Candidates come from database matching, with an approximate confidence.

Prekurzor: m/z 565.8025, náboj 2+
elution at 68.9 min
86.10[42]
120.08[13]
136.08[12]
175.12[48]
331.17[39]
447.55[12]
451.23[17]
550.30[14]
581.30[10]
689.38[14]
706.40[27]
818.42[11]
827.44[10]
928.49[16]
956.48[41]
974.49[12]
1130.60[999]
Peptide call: [Gln->pyro-Glu]-QALERVFER
How sure: confident
Also possible: none
Modifications: cyclisation to pyroglutamate on the N-terminus | Elemental formula: C50H79N15O15 | Calculated monoisotopic mass: 1129.5880 Da | Intensity explained: 94% | Bonds covered: 5 of 8 | Order not shown by the fragments: Q1-E4
Peak identities: 175.12 y1; 451.23 y3; 550.30 y4; 706.40 y5; 581.30 b5; 827.44 b7; 956.48 b8; 689.38 y5-NH3; 818.42 y6-NH3; 928.49 a8; 1130.60 prec; 86.10 imm. L/I; 120.08 imm. F

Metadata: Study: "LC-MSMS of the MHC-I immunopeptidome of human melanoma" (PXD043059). The material is from Homo sapiens. Sample conditions: extract: MHC class I immunoprecipitated peptides. No protease step here; the peptides were measured undigested. The experiment used orbitrap as its mass spectrometer.